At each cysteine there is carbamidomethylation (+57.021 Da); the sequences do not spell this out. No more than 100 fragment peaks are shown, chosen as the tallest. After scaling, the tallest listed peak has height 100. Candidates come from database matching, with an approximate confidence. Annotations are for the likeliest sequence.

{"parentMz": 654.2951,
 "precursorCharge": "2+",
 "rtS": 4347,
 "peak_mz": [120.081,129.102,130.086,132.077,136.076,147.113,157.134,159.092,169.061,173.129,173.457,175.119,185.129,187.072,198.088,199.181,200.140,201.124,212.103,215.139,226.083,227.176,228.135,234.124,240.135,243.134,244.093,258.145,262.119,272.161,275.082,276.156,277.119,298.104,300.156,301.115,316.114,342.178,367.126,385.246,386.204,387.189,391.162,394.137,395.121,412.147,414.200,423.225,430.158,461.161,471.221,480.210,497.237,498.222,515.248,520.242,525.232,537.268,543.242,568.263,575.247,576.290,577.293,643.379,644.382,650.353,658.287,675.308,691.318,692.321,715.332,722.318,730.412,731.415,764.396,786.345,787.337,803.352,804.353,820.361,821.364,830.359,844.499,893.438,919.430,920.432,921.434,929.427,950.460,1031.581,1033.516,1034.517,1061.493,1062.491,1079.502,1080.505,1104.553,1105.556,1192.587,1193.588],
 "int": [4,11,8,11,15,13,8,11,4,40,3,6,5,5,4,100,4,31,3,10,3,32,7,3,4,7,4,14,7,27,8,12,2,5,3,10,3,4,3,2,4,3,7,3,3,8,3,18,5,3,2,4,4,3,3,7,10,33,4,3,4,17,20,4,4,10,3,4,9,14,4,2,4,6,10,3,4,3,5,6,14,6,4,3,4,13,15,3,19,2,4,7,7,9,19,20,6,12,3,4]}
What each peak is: {"y1 +K": 147.113, "y2 +E": 276.156, "y4 +YE": 568.263, "y5 +F": 715.332, "y6 +D": 830.359, "y7 +V": 929.427, "y1-H2O": 129.102, "y1-NH3": 130.086, "y2-H2O": 258.145, "y3-H2O": 387.189, "b2-H2O": 198.088, "b5-H2O": 575.247, "b6-H2O": 722.318, "imm. F": 120.081, "imm. Y": 136.076}
Best candidate: QSYVDFYEEK
Confidence: fairly high
Mods: none; Molecular formula: C60H82N12O21; Calculated mass: 1306.5717 Da; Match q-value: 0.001; Source protein: Capsule polysaccharide biosynthesis protein (HMPREF0397_1949, D5RFG4); Neutral mass: 1306.576 Da
Further peaks fit a co-eluting peptide: LLEGENINFEK/2 at m/z 653.34, with b2 227.176, y3 423.225, y4 537.268, y5 650.353, y6 764.396, y7 893.438, y8 950.460, y9 1079.502, y10 1192.587

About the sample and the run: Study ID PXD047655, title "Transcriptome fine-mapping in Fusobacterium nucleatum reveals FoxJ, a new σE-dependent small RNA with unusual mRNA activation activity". Taxon: Fusobacterium nucleatum subsp. nucleatum ATCC 23726. Recorded for this sample: strain: ATCC 23726; material: cells; genome: NZ_CP028109.1. The proteins underwent trypsin digestion. These are HCD spectra acquired on Orbitrap Fusion.